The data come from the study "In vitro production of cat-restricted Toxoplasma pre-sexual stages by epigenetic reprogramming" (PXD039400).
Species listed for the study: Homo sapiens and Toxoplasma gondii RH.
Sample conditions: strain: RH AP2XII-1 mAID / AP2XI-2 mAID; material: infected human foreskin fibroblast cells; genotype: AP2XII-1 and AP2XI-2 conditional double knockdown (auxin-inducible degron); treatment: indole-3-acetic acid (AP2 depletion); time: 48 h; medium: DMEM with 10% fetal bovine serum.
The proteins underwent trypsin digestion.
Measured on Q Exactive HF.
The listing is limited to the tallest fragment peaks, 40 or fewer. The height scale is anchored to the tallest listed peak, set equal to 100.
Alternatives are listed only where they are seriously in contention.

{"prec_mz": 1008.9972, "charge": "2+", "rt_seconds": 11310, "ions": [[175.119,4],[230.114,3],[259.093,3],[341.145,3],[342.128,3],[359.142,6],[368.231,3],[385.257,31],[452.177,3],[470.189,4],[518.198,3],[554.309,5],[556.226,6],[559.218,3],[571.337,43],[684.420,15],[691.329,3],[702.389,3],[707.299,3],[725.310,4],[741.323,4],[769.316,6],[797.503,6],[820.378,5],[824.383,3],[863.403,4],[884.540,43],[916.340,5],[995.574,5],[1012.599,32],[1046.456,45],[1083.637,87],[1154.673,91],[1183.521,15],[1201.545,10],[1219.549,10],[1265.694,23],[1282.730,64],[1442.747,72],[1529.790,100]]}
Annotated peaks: {"175.119": "y(1) +R", "385.257": "y(3) +PL", "571.337": "y(4) +W", "684.420": "y(5) +I", "797.503": "y(6) +L", "884.540": "y(7) +S", "1012.599": "y(8) +Q", "1083.637": "y(9) +A", "1154.673": "y(10) +A", "1282.730": "y(11) +Q", "1442.747": "y(12) +C(cam)", "1529.790": "y(13) +S", "259.093": "b(2) +EE", "368.231": "y(3)-NH3", "554.309": "y(4)-NH3", "995.574": "y(8)-NH3", "1265.694": "y(11)-NH3", "342.128": "b(3)-H2O", "470.189": "b(4)-H2O", "916.340": "b(8)-H2O", "230.114": "internal TQ"}
Match: EETQSC(cam)QAAQSLIWPLR
Probability: 99%
Formula: C86H137N25O29S; Precursor error: +3.2 ppm; Bond coverage: 13 of 16; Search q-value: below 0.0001; Protein: M16 family peptidase, putative (BN1205_031390, B9QNA3); Protein positions: 1193-1209; Species: Toxoplasma gondii